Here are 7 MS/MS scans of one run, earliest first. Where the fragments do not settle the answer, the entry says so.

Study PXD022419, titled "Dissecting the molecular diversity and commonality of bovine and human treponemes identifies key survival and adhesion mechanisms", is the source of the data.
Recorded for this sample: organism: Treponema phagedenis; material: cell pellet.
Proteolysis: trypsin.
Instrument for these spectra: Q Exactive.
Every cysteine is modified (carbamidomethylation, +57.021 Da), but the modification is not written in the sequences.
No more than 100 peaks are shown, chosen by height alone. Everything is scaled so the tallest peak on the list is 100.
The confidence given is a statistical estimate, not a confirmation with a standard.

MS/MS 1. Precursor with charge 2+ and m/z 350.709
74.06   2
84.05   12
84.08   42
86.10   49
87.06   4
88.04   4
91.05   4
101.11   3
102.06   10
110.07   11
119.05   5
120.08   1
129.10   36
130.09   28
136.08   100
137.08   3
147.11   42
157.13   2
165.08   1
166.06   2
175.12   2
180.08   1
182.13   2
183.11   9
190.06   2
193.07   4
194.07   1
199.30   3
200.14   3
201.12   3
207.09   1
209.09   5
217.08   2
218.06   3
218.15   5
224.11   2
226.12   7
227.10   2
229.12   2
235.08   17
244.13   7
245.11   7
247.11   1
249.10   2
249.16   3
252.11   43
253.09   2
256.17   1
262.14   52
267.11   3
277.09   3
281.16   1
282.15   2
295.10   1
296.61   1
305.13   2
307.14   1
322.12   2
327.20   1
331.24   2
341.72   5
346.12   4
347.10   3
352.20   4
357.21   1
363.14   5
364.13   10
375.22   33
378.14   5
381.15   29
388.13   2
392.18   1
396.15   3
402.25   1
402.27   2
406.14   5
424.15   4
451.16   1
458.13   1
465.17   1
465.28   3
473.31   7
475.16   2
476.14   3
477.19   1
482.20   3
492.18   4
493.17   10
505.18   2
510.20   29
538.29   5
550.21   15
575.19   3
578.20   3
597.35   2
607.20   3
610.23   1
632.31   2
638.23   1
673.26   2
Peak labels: none made
Proposed peptide: no peptide assigned

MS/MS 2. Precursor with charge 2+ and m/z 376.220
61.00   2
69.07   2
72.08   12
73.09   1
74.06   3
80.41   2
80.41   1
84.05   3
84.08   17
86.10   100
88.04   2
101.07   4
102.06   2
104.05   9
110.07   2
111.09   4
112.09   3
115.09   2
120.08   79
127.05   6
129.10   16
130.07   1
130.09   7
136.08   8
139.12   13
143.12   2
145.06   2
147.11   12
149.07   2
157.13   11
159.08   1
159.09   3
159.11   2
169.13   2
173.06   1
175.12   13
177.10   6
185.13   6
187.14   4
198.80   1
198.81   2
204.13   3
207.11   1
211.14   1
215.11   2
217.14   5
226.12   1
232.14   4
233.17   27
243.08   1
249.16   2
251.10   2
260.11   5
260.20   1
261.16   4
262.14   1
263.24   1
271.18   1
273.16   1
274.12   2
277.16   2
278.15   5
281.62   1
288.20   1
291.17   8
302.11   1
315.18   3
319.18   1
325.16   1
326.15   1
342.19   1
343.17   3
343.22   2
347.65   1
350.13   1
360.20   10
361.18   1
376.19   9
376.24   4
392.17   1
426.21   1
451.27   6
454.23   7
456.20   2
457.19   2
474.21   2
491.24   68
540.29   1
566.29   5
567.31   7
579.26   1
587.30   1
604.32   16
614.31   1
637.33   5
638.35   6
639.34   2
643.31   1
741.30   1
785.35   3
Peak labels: 147.11 is y1+ +K, 204.13 is y2+ +G, 291.17 is y3+ +S, 454.23 is y4+ +Y, 567.31 is y5+ +L, 638.35 is y6+ +A, 185.13 is b2+ +LA, 129.10 is y1-H2O+, 130.09 is y1-NH3+, 273.16 is y3-H2O+, 157.13 is a2+, 84.08 is imm. K-NH3, 86.10 is imm. L/I, 136.08 is imm. Y
Proposed peptide: LALYSGK [good]
Monoisotopic mass: 750.4276 Da | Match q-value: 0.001

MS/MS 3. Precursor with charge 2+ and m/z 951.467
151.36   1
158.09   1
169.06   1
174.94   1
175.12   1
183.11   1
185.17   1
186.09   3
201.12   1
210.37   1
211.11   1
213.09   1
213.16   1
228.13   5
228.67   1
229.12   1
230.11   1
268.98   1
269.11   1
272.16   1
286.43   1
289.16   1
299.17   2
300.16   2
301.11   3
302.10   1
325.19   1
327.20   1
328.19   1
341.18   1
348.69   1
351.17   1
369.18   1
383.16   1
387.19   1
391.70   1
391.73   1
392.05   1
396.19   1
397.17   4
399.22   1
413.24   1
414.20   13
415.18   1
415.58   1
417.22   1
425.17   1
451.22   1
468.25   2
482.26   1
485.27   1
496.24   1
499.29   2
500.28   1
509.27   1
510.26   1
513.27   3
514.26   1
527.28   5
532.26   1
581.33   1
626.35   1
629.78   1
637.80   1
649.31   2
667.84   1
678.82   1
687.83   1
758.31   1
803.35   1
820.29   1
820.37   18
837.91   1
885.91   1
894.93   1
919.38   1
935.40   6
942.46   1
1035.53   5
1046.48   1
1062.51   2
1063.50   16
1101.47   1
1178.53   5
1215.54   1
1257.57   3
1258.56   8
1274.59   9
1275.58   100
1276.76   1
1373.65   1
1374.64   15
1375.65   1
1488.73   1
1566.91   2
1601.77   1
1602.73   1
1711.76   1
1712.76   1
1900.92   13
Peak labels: none made
Proposed peptide: unknown

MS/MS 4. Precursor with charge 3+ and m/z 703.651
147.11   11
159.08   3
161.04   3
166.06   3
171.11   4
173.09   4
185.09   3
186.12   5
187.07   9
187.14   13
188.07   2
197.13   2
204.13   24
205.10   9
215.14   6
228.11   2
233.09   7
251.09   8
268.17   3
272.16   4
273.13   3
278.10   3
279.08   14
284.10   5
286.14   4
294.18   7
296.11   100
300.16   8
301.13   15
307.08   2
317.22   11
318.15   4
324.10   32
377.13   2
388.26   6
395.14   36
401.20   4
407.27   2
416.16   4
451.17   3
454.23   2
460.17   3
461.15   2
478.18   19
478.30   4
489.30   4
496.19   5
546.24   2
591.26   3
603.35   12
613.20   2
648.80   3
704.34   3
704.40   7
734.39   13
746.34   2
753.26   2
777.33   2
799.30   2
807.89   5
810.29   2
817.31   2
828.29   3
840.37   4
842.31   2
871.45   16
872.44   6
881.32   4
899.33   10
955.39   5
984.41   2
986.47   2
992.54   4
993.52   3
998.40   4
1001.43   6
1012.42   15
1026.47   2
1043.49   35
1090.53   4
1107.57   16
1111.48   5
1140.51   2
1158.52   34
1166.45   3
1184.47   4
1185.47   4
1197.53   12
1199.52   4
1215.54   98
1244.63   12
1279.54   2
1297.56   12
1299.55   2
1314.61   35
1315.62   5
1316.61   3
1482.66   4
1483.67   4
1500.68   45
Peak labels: none made
Proposed peptide: no reliable match

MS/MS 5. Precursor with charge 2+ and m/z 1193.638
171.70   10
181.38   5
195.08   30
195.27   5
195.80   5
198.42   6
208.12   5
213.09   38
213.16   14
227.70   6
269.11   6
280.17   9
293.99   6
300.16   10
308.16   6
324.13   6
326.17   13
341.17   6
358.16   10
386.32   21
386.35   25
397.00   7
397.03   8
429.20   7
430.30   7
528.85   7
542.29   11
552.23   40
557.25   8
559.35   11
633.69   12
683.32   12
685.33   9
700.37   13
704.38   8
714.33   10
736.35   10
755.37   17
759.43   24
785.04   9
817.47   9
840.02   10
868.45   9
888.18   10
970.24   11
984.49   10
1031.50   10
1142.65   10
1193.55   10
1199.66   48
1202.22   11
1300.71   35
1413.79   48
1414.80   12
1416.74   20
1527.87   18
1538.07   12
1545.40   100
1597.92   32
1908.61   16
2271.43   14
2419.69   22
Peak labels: none made
Proposed peptide: not identified

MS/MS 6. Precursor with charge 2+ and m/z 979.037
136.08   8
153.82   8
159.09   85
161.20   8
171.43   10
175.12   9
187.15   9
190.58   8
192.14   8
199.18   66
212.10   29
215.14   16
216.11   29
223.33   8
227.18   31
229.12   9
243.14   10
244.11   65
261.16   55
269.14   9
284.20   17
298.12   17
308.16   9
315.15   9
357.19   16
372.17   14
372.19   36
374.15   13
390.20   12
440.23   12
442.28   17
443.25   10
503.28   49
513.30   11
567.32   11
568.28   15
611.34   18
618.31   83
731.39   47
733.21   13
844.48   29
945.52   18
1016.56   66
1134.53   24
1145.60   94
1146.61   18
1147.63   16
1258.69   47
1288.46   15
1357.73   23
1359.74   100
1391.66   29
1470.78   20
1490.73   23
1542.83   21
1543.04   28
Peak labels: none made
Proposed peptide: no confident match

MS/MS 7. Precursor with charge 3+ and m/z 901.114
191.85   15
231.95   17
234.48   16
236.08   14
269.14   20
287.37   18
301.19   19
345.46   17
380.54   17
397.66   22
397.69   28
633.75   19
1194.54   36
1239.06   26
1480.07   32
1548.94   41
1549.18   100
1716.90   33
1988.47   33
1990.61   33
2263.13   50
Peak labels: none made
Proposed peptide: no confident match